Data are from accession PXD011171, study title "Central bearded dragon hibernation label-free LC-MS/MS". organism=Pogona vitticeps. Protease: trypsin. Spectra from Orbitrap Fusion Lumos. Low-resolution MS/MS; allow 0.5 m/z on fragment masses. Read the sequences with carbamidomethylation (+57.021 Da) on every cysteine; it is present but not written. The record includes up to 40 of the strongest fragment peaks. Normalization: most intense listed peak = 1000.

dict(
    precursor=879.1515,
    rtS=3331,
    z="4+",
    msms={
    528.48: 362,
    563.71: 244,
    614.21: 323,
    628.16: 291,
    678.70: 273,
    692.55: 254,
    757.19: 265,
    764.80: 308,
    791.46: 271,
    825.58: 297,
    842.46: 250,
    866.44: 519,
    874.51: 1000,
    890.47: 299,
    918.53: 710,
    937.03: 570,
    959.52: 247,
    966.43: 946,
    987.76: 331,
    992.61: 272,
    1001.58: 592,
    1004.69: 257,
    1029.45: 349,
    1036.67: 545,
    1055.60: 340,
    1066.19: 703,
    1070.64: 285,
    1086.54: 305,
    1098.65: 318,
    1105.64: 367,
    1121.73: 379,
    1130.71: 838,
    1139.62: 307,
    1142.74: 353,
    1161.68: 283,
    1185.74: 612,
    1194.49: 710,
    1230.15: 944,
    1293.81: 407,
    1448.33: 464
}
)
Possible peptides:
* VTSFRDLVHAQEEEEEEEEGQRFYAGGSER | fairly high, 90%
Modified residues: none | Molecular formula: C148H221N43O57 | Monoisotopic mass: 3512.5716 Da | Precursor error: +1.5 ppm | Bonds covered: 7 of 29 | Protein match: NSFL1 cofactor p47 (NSFL1C, A0ABM5G510) | Protein positions: 71-100 | Neutral mass: 3512.577 Da | Residues the ladder does not order: V1-V8, E19-R30
Peak labels: 1230.15 (y21 2+), 1130.71 (y19 2+), 918.53 (b8), 1194.49 (y20 2+), 1066.19 (y18 2+), 1001.58 (y17 2+), 937.03 (y16 2+ or y24 3+), 528.48 (b9 2+), 1055.60 (b9), 890.47 (a8), 628.16 (b11 2+ or b16-H2O 3+), 678.70 (y12 2+), 992.61 (y17-H2O 2+), 791.46 (a7), 757.19 (b13 2+ or b19-H2O 3+), 692.55 (b12 2+), 563.71 (b10 2+)